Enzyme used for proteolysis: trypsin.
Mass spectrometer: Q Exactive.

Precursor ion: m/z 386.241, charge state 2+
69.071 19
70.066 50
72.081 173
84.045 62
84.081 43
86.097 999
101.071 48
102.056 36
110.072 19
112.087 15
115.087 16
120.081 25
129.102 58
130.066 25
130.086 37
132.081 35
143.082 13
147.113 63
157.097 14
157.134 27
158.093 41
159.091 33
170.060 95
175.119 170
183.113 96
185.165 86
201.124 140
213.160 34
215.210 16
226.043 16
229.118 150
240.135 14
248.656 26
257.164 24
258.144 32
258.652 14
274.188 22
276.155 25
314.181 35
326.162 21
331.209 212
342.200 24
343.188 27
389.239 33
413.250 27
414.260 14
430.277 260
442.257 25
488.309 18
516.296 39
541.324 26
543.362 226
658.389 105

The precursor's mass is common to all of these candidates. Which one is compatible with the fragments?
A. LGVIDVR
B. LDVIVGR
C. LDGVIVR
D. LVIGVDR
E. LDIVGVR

E, namely LDIVGVR.

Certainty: 0.99
Peak identities:
72.08	imm(V)
86.10	imm(L/I)
112.09	imm(R-17)
129.10	int. VG-28
157.10	int. VG
158.09	y1-17
175.12	y1
185.17	int. IV-28
201.12	a2
213.16	int. IV
229.12	b2
257.16	y2-17
274.19	y2
314.18	y3-17
331.21	y3
342.20	b3
413.25	y4-17
430.28	y4
543.36	y5
658.39	y6